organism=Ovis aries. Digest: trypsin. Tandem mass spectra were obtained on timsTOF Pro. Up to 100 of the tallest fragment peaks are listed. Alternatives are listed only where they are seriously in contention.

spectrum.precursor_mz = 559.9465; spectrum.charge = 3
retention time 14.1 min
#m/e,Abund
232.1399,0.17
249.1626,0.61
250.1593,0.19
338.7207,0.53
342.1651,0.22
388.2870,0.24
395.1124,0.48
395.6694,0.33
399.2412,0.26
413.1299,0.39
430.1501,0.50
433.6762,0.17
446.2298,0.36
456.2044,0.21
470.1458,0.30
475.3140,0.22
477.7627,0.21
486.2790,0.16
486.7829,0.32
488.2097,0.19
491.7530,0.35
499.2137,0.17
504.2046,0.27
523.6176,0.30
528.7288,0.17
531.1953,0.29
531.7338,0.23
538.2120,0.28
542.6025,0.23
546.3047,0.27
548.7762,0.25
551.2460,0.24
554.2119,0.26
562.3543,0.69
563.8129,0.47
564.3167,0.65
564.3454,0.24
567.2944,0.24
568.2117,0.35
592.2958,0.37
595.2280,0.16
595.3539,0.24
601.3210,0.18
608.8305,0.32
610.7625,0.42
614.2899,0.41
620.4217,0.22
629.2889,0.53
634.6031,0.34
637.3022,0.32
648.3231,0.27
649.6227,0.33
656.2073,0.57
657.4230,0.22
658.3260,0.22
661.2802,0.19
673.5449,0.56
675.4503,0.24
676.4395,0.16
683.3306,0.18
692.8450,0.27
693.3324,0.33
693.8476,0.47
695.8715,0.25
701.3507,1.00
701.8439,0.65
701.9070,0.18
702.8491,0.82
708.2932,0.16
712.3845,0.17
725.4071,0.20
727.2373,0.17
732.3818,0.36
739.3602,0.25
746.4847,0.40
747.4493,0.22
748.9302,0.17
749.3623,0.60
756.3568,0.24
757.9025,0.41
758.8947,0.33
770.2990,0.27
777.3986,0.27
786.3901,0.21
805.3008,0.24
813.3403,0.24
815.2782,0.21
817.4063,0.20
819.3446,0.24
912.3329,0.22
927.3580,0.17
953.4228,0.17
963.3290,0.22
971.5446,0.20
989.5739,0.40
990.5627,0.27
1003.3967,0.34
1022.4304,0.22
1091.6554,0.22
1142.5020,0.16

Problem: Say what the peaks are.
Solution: 388.2870 is y3 +KLK; 562.3543 is y5 +SS; 675.4503 is y6 +L; 746.4847 is y7 +A; 989.5739 is y9 +QD; 563.8129 is y10 2+ +H; 701.3507 is y12 2+ +C[+57.0215]D; 757.9025 is y13 2+ +I; 1003.3967 is b8; 657.4230 is y6-H2O; 971.5446 is y9-H2O; 486.2790 is y9-H2O 2+; 486.7829 is y9-NH3 2+; 692.8450 is y12-NH3 2+; 749.3623 is y13-NH3 2+; 249.1626 is a2; 564.3167 is y10 2+ isotope

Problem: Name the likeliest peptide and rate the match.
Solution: YIC[+57.0215]DHQDALSSKLK
Reliability: 99%
Could also be: none

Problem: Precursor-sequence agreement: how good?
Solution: The computed m/z is 559.9470; the error is therefore -0.9 ppm.

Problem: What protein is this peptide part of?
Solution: Albumin (ALB, P14639), residues 286 to 299; number of other genes with the same peptide: 1.

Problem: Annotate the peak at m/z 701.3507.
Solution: At m/z 701.3507: y12 2+, corresponding to the last 12 residues (CDHQDALSSKLK), charge 2+.